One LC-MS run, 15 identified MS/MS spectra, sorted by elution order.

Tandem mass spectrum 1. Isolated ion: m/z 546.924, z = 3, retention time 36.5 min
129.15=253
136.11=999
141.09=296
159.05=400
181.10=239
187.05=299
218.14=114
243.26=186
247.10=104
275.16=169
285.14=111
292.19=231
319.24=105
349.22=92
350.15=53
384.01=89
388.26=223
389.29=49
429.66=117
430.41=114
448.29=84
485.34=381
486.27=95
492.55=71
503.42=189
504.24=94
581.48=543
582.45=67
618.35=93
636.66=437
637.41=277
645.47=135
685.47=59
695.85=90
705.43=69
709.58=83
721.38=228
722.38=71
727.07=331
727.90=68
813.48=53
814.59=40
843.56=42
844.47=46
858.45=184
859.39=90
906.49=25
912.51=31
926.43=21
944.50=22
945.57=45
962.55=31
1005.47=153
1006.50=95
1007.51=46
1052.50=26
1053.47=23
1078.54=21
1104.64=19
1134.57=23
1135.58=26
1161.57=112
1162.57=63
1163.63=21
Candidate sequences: {"GEYQGVFHCAVETAK": 0.90}
Fragment annotation:
- 136.11: imm(Y)
- 581.48: y11++
- 159.05: a2
- 485.34: y13+++
- 727.07: y13++
- 187.05: b2
- 129.15: y1-H2O
- 721.38: y7
- 503.42: y9++
- 858.45: y8
- 1005.47: y9
- 645.47: y12++
- 429.66: y8++
- 218.14: y2
- 1161.57: y11
- 319.24: y3
- 1006.50: y9 iso1
- 618.35: y6
- 859.39: y8 iso1
- 448.29: y4
- 722.38: y7 iso1
- 1162.57: y11 iso1
- 350.15: b3
- 1104.64: y10

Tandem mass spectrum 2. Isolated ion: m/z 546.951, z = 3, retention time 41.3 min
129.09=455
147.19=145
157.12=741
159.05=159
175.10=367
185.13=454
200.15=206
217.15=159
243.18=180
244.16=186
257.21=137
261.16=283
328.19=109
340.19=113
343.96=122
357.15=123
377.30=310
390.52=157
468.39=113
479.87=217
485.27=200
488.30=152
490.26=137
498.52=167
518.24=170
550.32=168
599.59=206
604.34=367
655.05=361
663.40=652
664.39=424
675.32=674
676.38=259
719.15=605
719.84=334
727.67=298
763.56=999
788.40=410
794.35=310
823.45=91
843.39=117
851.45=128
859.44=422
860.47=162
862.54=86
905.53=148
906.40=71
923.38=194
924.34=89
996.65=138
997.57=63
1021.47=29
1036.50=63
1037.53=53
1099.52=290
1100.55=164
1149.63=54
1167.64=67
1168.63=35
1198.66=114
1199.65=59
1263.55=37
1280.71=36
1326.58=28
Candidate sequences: {"LAQQVCHAIANISDR": 0.90}
Fragment annotation:
- 763.56: y14++
- 157.12: a2 or y1-H2O
- 675.32: y6
- 185.13: b2
- 859.44: y8
- 788.40: y7
- 175.10: y1
- 604.34: y5
- 377.30: y3
- 727.67: y13++
- 1099.52: y10
- 676.38: y6 iso1
- 599.59: y11++
- 518.24: b10++
- 550.32: y10++
- 1100.55: y10 iso1
- 860.47: y8 iso1
- 390.52: b7++
- 996.65: y9
- 490.26: y4
- 851.45: b8
- 1198.66: y11
- 997.57: y9 iso1
- 1199.65: y11 iso1
- 1149.63: b11
- 1326.58: y12

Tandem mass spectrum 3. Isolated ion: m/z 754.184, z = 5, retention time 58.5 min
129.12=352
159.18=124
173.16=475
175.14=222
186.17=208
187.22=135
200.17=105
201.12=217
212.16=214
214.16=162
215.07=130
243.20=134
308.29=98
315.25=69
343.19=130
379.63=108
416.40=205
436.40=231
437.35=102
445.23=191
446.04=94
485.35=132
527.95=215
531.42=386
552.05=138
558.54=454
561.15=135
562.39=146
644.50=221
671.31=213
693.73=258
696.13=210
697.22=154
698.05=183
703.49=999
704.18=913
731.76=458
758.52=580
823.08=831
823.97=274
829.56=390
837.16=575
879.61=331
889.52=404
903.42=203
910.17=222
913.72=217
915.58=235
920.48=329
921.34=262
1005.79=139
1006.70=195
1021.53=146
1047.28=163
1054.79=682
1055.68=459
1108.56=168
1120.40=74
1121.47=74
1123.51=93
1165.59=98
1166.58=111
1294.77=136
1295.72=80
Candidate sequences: {"ACALSIEESCRPGDKVPPIKPNAGEESVMNLDKLR": 0.90}
Fragment annotation:
- 703.49: y19+++
- 1054.79: y19++
- 758.52: y6
- 731.76: b21+++ or y13++
- 889.52: y7
- 531.42: y4
- 175.14: y1 or b2
- 644.50: y5
- 696.13: y12++
- 416.40: y3

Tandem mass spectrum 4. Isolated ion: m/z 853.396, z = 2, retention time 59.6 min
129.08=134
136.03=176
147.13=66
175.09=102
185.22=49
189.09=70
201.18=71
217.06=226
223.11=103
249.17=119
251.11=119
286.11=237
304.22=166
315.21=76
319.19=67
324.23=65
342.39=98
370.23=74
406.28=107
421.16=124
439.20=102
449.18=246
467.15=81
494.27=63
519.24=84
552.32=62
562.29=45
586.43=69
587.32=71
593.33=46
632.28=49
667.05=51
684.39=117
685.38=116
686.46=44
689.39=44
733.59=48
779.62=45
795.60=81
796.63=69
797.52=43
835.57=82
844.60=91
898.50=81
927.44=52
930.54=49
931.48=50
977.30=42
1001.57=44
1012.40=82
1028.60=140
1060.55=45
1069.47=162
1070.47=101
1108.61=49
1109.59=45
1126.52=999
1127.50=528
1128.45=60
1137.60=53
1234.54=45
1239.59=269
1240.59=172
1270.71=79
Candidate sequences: {"SESYIGGNCYILSGSR": 0.90}
Fragment annotation:
- 1126.52: y11
- 1127.50: y11 iso1
- 1239.59: y12
- 449.18: b4-H2O
- 286.11: b3-H2O
- 217.06: b2
- 136.03: imm(Y)
- 1240.59: y12 iso1
- 304.22: b3
- 1069.47: y10
- 406.28: y4
- 175.09: y1
- 439.20: a4
- 1070.47: y10 iso1
- 844.60: parent-H2O++
- 519.24: y5
- 1012.40: y9
- 467.15: b4
- 795.60: y7
- 898.50: y8
- 189.09: a2
- 319.19: y3
- 552.32: a5
- 1108.61: y11-H2O
- 632.28: y6
- 562.29: b5-H2O

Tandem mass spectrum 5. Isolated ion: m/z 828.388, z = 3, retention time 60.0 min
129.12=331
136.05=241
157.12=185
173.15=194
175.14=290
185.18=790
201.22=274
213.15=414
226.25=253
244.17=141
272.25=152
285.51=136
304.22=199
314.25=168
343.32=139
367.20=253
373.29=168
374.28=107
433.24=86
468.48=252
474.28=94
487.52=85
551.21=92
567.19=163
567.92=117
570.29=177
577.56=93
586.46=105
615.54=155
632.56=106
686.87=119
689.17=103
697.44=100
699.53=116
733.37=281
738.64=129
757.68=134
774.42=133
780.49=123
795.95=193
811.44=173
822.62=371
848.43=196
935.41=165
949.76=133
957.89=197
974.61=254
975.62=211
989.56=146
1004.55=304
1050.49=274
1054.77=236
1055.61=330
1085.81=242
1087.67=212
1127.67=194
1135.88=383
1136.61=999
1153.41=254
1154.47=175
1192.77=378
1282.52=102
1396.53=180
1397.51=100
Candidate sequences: {"VLTVLREYINECDSDYHEER": 0.90}
Fragment annotation:
- 185.18: a2
- 213.15: b2
- 1135.88: y18++
- 1192.77: y19++
- 822.62: parent-H2O+++
- 175.14: y1
- 733.37: y5
- 1050.49: y8
- 1153.41: y9
- 974.61: b8
- 367.20: y5++
- 1085.81: y17++
- 136.05: imm(Y)
- 1087.67: b9
- 304.22: y2
- 848.43: y6
- 157.12: y1-H2O
- 1396.53: y11
- 570.29: y4
- 1154.47: y9 iso1
- 811.44: b7
- 314.25: b3
- 935.41: y7
- 1282.52: y10
- 1397.51: y11 iso1
- 433.24: y3

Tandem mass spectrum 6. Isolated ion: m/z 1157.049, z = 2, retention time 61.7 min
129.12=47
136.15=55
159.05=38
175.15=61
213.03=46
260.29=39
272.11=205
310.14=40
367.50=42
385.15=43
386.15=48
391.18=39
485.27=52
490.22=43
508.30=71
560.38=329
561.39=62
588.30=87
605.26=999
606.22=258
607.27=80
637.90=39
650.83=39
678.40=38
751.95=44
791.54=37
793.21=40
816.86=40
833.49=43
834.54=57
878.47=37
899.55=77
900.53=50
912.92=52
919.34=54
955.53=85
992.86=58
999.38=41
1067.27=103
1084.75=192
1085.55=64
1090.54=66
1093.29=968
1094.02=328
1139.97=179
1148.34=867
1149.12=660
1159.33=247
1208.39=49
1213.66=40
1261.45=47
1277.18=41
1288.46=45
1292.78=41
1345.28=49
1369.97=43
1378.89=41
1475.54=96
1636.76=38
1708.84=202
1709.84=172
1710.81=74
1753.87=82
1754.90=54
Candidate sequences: {"RDFADWYLEQLNSDREQK": 0.90}
Fragment annotation:
- 605.26: b5
- 1148.34: parent-H2O++
- 560.38: y4
- 606.22: b5 iso1
- 272.11: b2
- 1708.84: y13
- 1709.84: y13 iso1
- 588.30: b5-NH3
- 955.53: b15++
- 1753.87: b14
- 561.39: y4 iso1
- 136.15: imm(Y)
- 1754.90: b14 iso1
- 386.15: y3-H2O
- 490.22: b4
- 391.18: a3
- 159.05: imm(W)

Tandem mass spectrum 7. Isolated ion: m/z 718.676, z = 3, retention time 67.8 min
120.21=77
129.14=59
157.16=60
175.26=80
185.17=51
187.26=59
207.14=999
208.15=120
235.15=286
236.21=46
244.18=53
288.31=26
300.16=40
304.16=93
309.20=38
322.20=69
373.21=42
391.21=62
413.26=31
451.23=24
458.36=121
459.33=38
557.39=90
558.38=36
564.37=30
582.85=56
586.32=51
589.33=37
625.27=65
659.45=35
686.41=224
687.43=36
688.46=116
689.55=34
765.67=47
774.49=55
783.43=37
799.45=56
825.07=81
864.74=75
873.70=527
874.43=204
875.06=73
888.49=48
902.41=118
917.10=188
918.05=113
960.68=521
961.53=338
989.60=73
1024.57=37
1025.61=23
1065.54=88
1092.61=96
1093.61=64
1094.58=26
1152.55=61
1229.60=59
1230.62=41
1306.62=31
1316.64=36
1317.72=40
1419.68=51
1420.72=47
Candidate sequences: {"SFSSPTQCSHCTSLMVGLIR": 0.90}
Fragment annotation:
- 207.14: a2
- 873.70: y16++
- 960.68: y18++
- 235.15: b2
- 917.10: y17++
- 458.36: y4
- 688.46: y6
- 1092.61: y10
- 304.16: b3-H2O
- 557.39: y5
- 825.07: y15++
- 175.26: y1
- 120.21: imm(F)
- 989.60: y9
- 322.20: b3
- 1093.61: y10 iso1
- 391.21: b4-H2O
- 157.16: y1-H2O
- 1229.60: y11
- 799.45: b15++
- 774.49: y14++
- 1419.68: y13
- 888.49: y8
- 1420.72: y13 iso1
- 1230.62: y11 iso1
- 459.33: y4 iso1
- 783.43: y7-H2O
- 589.33: b6-H2O
- 1316.64: y12
- 558.38: y5 iso1
- 689.55: y6 iso1
- 288.31: y2

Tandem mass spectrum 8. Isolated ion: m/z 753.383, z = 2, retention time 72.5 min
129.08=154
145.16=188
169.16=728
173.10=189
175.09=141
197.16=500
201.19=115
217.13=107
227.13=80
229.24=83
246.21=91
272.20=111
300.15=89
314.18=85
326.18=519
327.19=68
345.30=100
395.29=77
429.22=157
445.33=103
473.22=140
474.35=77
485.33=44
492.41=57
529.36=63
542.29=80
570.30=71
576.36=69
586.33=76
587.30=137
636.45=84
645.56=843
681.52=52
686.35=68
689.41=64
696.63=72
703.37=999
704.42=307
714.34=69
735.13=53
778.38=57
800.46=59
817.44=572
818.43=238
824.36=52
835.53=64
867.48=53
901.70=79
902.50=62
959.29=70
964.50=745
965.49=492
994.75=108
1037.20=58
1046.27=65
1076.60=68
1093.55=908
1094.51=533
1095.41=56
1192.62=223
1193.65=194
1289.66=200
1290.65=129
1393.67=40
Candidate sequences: {"ICPVEFNPNFVAR": 0.90}
Fragment annotation:
- 703.37: y6
- 1093.55: y9
- 645.56: y11++
- 964.50: y8
- 817.44: y7
- 1094.51: y9 iso1
- 965.49: y8 iso1
- 704.42: y6 iso1
- 818.43: y7 iso1
- 1192.62: y10
- 1289.66: y11
- 1193.65: y10 iso1
- 175.09: y1
- 1290.65: y11 iso1
- 217.13: b2
- 345.30: y3
- 246.21: y2
- 314.18: b3
- 636.45: y11-H2O++
- 542.29: b5
- 395.29: b4-H2O
- 686.35: y6-NH3
- 1076.60: y9-NH3
- 689.41: b6
- 800.46: y7-NH3
- 492.41: y4

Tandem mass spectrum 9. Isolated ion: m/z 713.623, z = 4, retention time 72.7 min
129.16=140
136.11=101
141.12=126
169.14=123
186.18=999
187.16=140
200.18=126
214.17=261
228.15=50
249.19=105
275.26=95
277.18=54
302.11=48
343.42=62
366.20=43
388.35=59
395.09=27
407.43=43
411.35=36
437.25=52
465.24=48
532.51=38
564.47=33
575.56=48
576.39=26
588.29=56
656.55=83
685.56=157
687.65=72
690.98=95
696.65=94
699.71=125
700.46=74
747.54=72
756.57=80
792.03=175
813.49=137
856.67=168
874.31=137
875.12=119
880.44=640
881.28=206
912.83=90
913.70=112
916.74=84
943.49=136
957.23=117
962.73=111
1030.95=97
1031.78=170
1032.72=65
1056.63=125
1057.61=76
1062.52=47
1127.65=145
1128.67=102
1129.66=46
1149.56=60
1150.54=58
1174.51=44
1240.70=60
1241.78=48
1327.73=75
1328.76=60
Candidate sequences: {"NVADDYIHTAACLHSLALEEPTVIKK": 0.90}
Fragment annotation:
- 186.18: a2
- 880.44: y24+++
- 214.17: b2
- 856.67: y23+++
- 685.56: y6 or b13-H2O++
- 1127.65: y10
- 943.49: y8
- 1056.63: y9
- 962.73: y18++
- 1128.67: y10 iso1
- 136.11: imm(Y)
- 1030.95: y19++
- 275.26: y2
- 1057.61: y9 iso1
- 1327.73: y12
- 343.42: y6++
- 1240.70: y11
- 1328.76: y12 iso1
- 388.35: y3
- 588.29: y5
- 1241.78: y11 iso1
- 564.47: y10++

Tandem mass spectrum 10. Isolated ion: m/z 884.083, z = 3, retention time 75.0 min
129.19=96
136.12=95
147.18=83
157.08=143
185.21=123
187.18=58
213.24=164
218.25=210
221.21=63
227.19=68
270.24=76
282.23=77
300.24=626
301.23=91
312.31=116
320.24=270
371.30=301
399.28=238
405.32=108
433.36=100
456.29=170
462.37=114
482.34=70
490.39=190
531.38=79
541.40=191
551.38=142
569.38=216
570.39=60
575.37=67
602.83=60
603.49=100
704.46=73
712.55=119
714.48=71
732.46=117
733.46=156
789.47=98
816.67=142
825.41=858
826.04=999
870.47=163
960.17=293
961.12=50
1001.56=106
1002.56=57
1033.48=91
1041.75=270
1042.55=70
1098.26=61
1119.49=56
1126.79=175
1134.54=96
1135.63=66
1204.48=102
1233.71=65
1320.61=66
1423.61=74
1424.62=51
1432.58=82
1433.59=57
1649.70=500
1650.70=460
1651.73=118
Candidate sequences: {"SPDVGLYGVIPECGETYHSDLAEAK": 0.90}
Fragment annotation:
- 825.41: y15++
- 300.24: b3
- 1649.70: y15
- 1650.70: y15 iso1
- 371.30: a4
- 960.17: y18++
- 1041.75: y19++
- 399.28: b4
- 569.38: b6
- 218.25: y2
- 541.40: a6
- 1126.79: y21++
- 456.29: b5
- 870.47: y8
- 733.46: y7
- 157.08: a2
- 551.38: b6-H2O
- 816.67: y15-H2O++
- 185.21: b2
- 712.55: y13++
- 732.46: b7
- 1001.56: b10
- 789.47: b8
- 129.19: y1-H2O
- 1134.54: y10
- 136.12: imm(Y)
- 1033.48: y9
- 147.18: y1
- 531.38: y5
- 282.23: b3-H2O
- 1423.61: y13
- 704.46: a7
- 714.48: b7-H2O
- 1135.63: y10 iso1
- 1320.61: y12
- 1233.71: y23++
- 1098.26: y20++
- 570.39: b6 iso1
- 1002.56: b10 iso1
- 1424.62: y13 iso1

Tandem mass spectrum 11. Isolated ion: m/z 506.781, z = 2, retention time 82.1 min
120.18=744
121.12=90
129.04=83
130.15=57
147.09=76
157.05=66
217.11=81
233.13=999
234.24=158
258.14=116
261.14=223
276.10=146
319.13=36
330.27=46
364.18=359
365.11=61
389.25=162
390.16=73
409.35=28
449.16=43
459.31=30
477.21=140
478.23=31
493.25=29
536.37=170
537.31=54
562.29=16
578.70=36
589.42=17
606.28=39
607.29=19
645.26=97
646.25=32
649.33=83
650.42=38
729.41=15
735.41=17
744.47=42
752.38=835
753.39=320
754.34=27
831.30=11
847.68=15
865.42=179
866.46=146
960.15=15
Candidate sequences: {"FLCIFLEK": 0.90}
Fragment annotation:
- 233.13: a2
- 752.38: y6
- 364.18: b3
- 753.39: y6 iso1
- 261.14: b2
- 865.42: y7
- 536.37: y4
- 389.25: y3
- 276.10: y2
- 866.46: b7
- 477.21: b4
- 258.14: y2-H2O
- 129.04: y1-H2O
- 649.33: y5
- 147.09: y1
- 365.11: b3 iso1
- 537.31: y4 iso1
- 449.16: a4
- 606.28: b5-H2O
- 650.42: y5 iso1
- 478.23: b4 iso1
- 459.31: b4-H2O

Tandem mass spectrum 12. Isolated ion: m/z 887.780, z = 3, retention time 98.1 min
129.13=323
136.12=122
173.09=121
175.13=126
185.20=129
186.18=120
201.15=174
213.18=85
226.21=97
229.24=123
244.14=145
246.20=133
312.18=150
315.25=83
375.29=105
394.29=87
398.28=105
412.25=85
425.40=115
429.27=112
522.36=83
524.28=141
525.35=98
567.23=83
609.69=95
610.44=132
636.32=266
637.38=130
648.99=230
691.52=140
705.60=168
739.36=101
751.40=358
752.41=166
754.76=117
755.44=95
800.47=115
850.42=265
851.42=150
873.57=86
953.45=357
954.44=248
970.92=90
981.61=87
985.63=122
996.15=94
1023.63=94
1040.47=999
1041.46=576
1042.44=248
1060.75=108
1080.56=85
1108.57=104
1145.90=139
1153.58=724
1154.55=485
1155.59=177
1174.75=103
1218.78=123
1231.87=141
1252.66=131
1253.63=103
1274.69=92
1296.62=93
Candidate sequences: {"ISNGGLEEGKPVDLVLSCVDNFEAR": 0.90}
Fragment annotation:
- 1040.47: y9
- 1153.58: y10
- 1041.46: y9 iso1
- 1154.55: y10 iso1
- 751.40: y6
- 953.45: y8
- 636.32: y5
- 850.42: y7
- 954.44: y8 iso1
- 648.99: b13++
- 201.15: b2
- 705.60: b14++
- 752.41: y6 iso1
- 851.42: y7 iso1
- 524.28: b6-H2O
- 1145.90: y21++
- 246.20: y2
- 1252.66: y11
- 637.38: y5 iso1
- 175.13: y1
- 985.63: b10
- 173.09: a2
- 800.47: b8
- 429.27: b5
- 1060.75: y19++
- 375.29: y3
- 1253.63: y11 iso1
- 996.15: y18++
- 1296.62: b13
- 1274.69: y24++
- 412.25: b5-NH3
- 315.25: b3
- 522.36: y4

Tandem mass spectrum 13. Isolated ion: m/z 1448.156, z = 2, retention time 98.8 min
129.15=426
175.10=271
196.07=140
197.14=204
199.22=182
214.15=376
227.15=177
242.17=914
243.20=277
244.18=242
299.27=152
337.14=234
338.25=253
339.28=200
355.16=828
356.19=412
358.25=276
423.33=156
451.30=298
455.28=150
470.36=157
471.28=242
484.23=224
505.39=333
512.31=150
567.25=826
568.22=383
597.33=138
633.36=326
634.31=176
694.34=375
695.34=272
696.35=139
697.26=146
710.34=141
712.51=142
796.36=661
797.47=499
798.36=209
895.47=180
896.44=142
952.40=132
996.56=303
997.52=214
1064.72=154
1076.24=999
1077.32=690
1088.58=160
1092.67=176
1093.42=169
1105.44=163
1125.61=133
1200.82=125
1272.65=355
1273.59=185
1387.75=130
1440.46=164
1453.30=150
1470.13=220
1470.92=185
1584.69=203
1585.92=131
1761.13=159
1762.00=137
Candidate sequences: {"QLIIEDPYYGNDSDFETVYQQCVR": 0.90}
Fragment annotation:
- 242.17: b2
- 355.16: b3
- 796.36: y6
- 214.15: a2
- 694.34: b6-H2O
- 1272.65: y10
- 505.39: y4
- 633.36: y5
- 996.56: y8
- 451.30: b4-NH3
- 175.10: y1
- 338.25: b3-NH3
- 337.14: b3-H2O
- 997.52: y8 iso1
- 1273.59: y10 iso1
- 895.47: y7
- 634.31: y5 iso1
- 1092.67: y18++
- 712.51: b6
- 597.33: b5
- 1125.61: y9
- 1387.75: y11

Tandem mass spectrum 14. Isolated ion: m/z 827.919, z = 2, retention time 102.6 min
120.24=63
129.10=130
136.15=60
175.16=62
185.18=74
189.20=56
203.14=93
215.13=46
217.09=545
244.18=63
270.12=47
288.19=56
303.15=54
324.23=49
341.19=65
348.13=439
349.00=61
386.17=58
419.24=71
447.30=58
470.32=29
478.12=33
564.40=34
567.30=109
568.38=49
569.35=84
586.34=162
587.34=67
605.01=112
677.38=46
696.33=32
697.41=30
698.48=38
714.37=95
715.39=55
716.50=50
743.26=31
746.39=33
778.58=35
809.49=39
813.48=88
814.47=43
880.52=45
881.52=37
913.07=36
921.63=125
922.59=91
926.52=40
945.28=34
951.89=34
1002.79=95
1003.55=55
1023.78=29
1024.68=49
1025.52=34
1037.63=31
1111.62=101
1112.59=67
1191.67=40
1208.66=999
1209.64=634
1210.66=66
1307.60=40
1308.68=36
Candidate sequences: {"SEMVPSCPFIYIIR": 0.90}
Fragment annotation:
- 1208.66: y10
- 1209.64: y10 iso1
- 217.09: b2
- 348.13: b3
- 921.63: y7
- 605.01: y10++
- 1111.62: y9
- 922.59: y7 iso1
- 813.48: b8-H2O
- 419.24: a4
- 1112.59: y9 iso1
- 120.24: imm(F)
- 175.16: y1
- 136.15: imm(Y)
- 447.30: b4
- 189.20: a2
- 288.19: y2
- 1024.68: y8
- 270.12: y2-H2O
- 677.38: y5
- 814.47: b8-H2O iso1
- 1191.67: y10-NH3
- 1025.52: y8 iso1
- 564.40: y4

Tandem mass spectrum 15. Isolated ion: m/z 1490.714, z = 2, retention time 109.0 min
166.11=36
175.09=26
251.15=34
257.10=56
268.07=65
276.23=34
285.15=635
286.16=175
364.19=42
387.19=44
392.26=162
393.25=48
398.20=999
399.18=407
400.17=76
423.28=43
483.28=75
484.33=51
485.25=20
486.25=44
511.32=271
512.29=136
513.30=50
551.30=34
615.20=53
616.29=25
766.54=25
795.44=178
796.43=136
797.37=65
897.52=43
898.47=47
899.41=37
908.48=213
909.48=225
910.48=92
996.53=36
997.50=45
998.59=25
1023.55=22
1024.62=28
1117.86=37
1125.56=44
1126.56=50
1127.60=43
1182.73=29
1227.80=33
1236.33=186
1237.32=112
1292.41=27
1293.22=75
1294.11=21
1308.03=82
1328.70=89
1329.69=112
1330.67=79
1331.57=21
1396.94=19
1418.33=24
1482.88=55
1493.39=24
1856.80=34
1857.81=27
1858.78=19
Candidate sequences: {"FHLLPGTMVEGPEEDGTFDLPFQFTR": 0.99}
Fragment annotation:
- 398.20: b3
- 285.15: b2
- 511.32: b4
- 908.48: y7
- 795.44: y6
- 1328.70: y11
- 483.28: a4
- 257.10: a2
- 1125.56: b10
- 423.28: y3
- 897.52: b8
- 996.53: b9
- 276.23: y2
- 551.30: y4
- 1182.73: b11
- 175.09: y1
- 766.54: b7
- 1023.55: y8

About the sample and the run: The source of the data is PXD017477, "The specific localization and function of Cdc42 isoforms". Sample origin: Homo sapiens. The study asks whether the two splice isoforms of CDC42, the ubiquitous (CDC42u) and the brain isoform (CDC42b), bind different partners. GFP-tagged constitutively active forms of each isoform, and a GFP-only control, were expressed in HEK cells and pulled down with GFP-Trap beads. Co-precipitated proteins were identified by LC-MS/MS with 4 replicates per condition. The sample: strain: HEK; material: cell lysate; extract: GFP-Trap immunoprecipitation, on-bead trypsin/LysC digest; time: 2 days after transfection. The protein sample was treated with trypsin for digestion. Acquisition details: instrument Orbitrap Fusion, fragmentation HCD. MS2 resolution: low (0.5 m/z tolerance).